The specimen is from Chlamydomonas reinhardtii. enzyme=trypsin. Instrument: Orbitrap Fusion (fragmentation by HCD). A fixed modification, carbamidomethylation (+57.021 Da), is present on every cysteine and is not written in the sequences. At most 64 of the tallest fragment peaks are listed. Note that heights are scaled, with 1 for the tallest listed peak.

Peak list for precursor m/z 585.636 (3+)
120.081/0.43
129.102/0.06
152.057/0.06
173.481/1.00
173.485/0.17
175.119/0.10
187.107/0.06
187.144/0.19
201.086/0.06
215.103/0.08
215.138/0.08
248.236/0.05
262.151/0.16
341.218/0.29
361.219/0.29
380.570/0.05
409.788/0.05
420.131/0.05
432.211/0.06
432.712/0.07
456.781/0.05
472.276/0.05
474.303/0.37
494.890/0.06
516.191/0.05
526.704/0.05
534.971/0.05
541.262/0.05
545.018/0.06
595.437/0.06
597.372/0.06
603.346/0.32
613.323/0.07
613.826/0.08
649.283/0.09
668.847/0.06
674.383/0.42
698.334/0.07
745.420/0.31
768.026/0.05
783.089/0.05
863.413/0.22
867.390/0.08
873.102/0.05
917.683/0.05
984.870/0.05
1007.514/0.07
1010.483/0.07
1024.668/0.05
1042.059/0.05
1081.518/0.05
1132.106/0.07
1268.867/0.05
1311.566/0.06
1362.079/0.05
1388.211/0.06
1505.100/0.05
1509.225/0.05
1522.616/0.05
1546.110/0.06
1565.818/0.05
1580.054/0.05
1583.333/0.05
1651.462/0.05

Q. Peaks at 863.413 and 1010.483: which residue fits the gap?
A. gap=147.070; residue=phenylalanine (F); residue mass=147.068

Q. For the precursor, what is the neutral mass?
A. Neutral mass: 1753.886 Da; formula: (m/z − 1.00728) × 3.

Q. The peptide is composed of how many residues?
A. The peptide is 15 residues long.

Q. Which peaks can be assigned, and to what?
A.
120.081	imm F
175.119	y_1
187.107	int. VS
187.144	a_2
201.086	int. AE
215.138	b_2
262.151	y_2
361.219	y_3
432.211	b_7(2+)
432.712	b_7(2+)+i
472.276	b_4
474.303	y_4
541.262	b_9(2+)
603.346	y_5
674.383	y_6
745.420	y_7
863.413	b_7
1007.514	y_9
1010.483	b_8
1081.518	b_9

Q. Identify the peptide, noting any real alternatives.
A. TLKEFEDFAAELVSR - near certain